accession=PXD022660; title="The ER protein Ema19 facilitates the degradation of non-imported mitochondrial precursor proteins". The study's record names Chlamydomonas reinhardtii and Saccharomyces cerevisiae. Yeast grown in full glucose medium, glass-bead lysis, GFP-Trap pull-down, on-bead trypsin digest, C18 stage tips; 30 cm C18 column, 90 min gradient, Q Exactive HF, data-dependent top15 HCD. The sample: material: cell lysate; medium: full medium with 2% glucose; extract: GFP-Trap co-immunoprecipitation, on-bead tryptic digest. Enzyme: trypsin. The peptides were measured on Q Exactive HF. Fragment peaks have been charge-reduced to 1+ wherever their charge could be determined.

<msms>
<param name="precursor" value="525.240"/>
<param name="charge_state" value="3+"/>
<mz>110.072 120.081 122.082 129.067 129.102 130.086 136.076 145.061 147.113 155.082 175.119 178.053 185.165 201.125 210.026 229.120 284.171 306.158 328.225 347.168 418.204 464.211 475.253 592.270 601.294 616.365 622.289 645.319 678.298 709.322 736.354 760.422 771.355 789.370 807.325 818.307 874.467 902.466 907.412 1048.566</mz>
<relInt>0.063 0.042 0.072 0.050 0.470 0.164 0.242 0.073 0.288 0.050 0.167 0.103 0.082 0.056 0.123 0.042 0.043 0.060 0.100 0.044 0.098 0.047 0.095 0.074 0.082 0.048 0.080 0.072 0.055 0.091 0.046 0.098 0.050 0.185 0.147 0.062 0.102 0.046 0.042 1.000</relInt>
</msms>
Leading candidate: TKEVYDESM[+15.9949]AQEK
Estimated confidence: probable
PTMs: oxidation on M9; Protein: Protein SNQ2 (SNQ2, P32568); Organism: Saccharomyces cerevisiae
What each peak is: y1+ (147.113), y4+ (475.253), y5+ (622.289), y6+ (709.322), b6+ (736.354), y1-H2O+ (129.102), y1-NH3+ (130.086), y6-CH4SO+ (645.319), imm(Y) (136.076)